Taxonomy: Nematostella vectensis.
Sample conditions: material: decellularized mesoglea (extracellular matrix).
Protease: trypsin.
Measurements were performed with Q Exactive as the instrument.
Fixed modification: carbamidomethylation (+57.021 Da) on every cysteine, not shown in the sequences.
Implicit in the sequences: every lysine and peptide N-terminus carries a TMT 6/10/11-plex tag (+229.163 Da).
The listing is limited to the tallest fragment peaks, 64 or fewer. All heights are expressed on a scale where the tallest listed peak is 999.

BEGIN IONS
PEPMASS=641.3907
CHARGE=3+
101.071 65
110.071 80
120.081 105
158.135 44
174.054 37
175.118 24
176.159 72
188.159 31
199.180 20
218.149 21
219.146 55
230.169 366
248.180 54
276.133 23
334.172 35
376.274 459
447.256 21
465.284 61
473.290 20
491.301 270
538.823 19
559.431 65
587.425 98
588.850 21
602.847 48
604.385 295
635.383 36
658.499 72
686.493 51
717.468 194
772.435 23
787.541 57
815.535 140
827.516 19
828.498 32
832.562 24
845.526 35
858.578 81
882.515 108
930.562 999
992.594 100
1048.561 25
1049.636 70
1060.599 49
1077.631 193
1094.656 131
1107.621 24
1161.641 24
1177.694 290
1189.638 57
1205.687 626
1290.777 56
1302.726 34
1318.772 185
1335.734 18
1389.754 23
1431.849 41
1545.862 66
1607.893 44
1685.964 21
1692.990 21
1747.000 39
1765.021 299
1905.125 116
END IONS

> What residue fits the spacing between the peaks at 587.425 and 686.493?
The gap amounts to 99.068; the matching residue is valine (V) at residue mass 99.068.

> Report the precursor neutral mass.
Computed: 1921.150 Da. Method: (m/z − 1.00728) × 3.

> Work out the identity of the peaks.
[(101.07, "imm Q"), (120.08, "imm F"), (230.17, "cleaved tag"), (276.13, "int. FQ"), (376.27, "y1"), (473.29, "y2-H2O"), (491.30, "y2"), (559.43, "a1"), (587.43, "b1"), (604.39, "y3"), (635.38, "p-H2O+++"), (658.50, "a2"), (686.49, "b2"), (717.47, "y4"), (787.54, "a3"), (815.54, "b3"), (827.52, "y5-H2O"), (828.50, "y5-NH3"), (845.53, "y5"), (930.56, "b4"), (992.59, "y6"), (1049.64, "a5"), (1060.60, "b5-NH3"), (1077.63, "b5"), (1107.62, "y7"), (1177.69, "a6"), (1205.69, "b6"), (1290.78, "a7"), (1318.77, "b7"), (1335.73, "y9"), (1431.85, "b8")]

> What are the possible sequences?
KVEDFQLLDK (0.99)

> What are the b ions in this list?
b1, b2, b3, b4, b5, b6, b7 and b8.

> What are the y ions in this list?
y1, y2, y3, y4, y5, y6, y7 and y9.

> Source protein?
Apoptosis-inducing factor 1, mitochondrial (NEMVEDRAFT_v1g79630, A7RFR9), residues 177 to 186.